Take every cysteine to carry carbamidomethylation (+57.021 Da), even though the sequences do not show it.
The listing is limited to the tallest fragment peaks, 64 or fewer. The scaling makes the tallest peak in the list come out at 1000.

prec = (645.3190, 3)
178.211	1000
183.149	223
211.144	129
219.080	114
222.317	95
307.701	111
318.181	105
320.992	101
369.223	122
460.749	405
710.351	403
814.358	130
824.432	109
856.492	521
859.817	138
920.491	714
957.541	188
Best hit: MSLDYGFVTPLTSM[Oxidation]SIR
Certainty: 90%
Chemical formula: C85H136N20O27S2 | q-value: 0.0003 | Residues whose order the peaks leave open: M1-S2, L3-T9, P10-L11, T12-R17
Peak labels: 710.351: y6; 920.491: y8; 460.749: y8 2+; 219.080: b2; 856.492: y8-CH4SO; 957.541: y9-CH4SO

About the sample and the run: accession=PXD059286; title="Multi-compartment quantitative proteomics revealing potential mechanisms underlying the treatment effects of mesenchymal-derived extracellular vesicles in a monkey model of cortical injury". Sample: Macaca mulatta. Sample conditions: material: depleted plasma; health: cortical injury of primary motor cortex; time: 14 days after injury (before second infusion). For digestion, trypsin was used. Setup: Orbitrap Fusion Lumos, HCD.